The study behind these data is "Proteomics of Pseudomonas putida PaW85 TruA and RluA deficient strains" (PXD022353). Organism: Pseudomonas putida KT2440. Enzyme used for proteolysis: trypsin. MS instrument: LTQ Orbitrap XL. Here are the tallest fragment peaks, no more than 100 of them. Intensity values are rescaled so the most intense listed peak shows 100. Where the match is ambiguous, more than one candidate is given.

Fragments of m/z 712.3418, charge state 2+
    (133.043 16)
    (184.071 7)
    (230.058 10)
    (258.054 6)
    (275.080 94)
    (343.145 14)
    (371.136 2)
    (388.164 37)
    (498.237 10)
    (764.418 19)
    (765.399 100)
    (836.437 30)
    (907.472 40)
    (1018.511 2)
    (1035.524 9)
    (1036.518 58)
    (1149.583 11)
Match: C[+57.0215]NIEAAPGIHGQ[+0.9840]R
Match probability: 90%
Mods: carbamidomethylation on C1 and deamidation on Q12; Precursor error: +1.2 ppm; Bond coverage: 6 of 12; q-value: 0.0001; Source protein: Small ribosomal subunit protein uS4 (rpsD, Q88QL2); Location: 32-44; Protein's organism: Pseudomonas putida
Fragment matches:
y4 498.237
y7 765.399
y8 836.437
y9 907.472
y10 1036.518
b2 275.080
b3 388.164
y10-H2O 1018.511
b2-NH3 258.054
b3-NH3 371.136
a1 133.043